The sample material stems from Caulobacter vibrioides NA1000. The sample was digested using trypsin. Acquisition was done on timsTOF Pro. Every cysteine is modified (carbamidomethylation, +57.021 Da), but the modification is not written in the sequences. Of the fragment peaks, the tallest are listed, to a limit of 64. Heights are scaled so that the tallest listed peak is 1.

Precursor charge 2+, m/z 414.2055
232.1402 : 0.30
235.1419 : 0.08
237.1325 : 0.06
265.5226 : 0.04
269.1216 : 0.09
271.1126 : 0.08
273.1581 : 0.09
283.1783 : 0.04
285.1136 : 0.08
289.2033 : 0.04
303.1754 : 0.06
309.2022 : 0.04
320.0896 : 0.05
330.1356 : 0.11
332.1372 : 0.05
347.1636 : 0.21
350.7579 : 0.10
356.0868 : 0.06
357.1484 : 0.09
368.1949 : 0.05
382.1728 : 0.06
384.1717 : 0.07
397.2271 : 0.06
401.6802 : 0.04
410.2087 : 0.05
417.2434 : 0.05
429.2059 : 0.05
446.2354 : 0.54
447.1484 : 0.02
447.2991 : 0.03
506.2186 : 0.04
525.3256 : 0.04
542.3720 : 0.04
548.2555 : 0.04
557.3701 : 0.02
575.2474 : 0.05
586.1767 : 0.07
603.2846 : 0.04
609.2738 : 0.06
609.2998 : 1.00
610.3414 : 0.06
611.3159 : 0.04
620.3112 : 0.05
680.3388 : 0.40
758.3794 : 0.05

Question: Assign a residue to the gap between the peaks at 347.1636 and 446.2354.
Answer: The residue mass of valine (V) is 99.0684, which matches the gap of 99.0718.

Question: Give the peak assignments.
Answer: 232.1402 -> y2 | 347.1636 -> y3 | 446.2354 -> y4 | 609.2998 -> y5 | 680.3388 -> y6 | 382.1728 -> b3 | 330.1356 -> y3-NH3 | 429.2059 -> y4-NH3

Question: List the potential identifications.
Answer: FAYVN(deam)GR
ID confidence: confident